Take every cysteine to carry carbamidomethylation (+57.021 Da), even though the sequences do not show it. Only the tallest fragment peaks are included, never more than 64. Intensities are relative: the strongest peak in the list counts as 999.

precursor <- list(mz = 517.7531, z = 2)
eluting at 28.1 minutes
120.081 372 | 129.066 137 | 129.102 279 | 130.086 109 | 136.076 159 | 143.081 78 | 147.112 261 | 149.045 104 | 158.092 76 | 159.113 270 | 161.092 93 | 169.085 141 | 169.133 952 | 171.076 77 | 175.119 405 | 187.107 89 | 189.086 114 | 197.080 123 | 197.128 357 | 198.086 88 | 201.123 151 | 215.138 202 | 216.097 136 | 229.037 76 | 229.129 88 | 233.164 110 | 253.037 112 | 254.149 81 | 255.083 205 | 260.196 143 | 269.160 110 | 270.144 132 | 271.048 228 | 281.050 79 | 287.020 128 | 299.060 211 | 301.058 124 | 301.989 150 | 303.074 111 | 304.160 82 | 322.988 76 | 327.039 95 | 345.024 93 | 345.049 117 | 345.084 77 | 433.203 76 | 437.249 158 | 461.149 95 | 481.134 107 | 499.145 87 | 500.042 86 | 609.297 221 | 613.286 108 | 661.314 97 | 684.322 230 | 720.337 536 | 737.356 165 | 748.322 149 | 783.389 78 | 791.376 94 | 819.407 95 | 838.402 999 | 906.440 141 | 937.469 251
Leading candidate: GASVSDEELK
Match confidence: probable, 85%
PTMs: none
Chemical formula: C42H71N11O19
Precursor error: -1.1 ppm
Share of listed intensity explained: 17%
Backbone bonds with an ion: 5 of 9
Protein match: MICOS complex subunit MIC19 (CHCHD3, Q9NX63)
Residues: 54-63
Species: Homo sapiens
Residues whose order the peaks leave open: G1-A2, S5-E8
Fragment ions:
y6: 720.337
y1-H2O: 129.102
y1: 147.112
y2: 260.196
y8: 906.440
b2: 129.066
b3: 216.097
y1-NH3: 130.086
y7: 819.407
b3-H2O: 198.086

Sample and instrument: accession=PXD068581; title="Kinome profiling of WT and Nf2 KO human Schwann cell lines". Organism of origin: Homo sapiens. Conditions of this sample: strain: hTERT ipn02.3 2lambda Schwann cell line; material: cultured Schwann cells; genotype: NF2 knockout; clone: NF2 knockout clone 3; medium: DMEM with 10% fetal bovine serum; extract: multiplexed kinase inhibitor bead (MIB) enrichment. Proteolytic enzyme: trypsin. Instrument: Q Exactive HF; fragmentation: HCD.